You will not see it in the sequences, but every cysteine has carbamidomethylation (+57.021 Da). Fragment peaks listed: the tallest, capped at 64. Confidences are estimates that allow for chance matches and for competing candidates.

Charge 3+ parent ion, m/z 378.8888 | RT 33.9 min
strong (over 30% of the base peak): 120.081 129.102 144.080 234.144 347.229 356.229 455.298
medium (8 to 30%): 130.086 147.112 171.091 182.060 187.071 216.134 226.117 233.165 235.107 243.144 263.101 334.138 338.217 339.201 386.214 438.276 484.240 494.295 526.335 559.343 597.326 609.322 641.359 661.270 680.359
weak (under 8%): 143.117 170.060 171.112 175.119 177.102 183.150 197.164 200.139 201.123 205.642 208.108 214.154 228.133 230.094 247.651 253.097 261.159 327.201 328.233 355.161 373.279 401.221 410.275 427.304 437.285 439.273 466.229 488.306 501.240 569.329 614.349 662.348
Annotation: 147.11 is y(1) +K, 234.14 is y(2) +S, 347.23 is y(3) +I, 494.30 is y(4) +F, 247.65 is y(4) 2+, 609.32 is y(5) +D, 680.36 is y(6) +A, 243.14 is b(2) +KN, 356.23 is b(3) +L, 455.30 is b(4) +V, 526.34 is b(5) +A, 641.36 is b(6) +D, 129.10 is y(1)-H2O, 130.09 is y(1)-NH3, 216.13 is y(2)-H2O, 662.35 is y(6)-H2O, 226.12 is b(2)-NH3, 338.22 is b(3)-H2O, 339.20 is b(3)-NH3, 437.29 is b(4)-H2O, 328.23 is a(3), 427.30 is a(4), 143.12 is internal VA-CO, 171.11 is internal VA, 187.07 is internal AD, 200.14 is internal NL-CO, 201.12 is internal IS, 228.13 is internal NL, 233.17 is internal FI-CO, 235.11 is internal DF-CO, 261.16 is internal FI, 263.10 is internal DF, 327.20 is internal NLV, 334.14 is internal ADF, 120.08 is Imm-F
Candidate peptides:
  KNLVADFISK | confident, 99%
Mods: none
Theoretical neutral mass: 1133.6445 Da
Precursor mass error: +0.1 ppm
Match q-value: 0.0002

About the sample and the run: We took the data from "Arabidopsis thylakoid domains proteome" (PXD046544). The sample was obtained from Arabidopsis thaliana. Experimental condition: strain: Col-0; genotype: wild type; material: thylakoid stroma lamellae fraction. The peptides result from digestion with trypsin. Tandem mass spectra were obtained on Q Exactive by means of HCD fragmentation.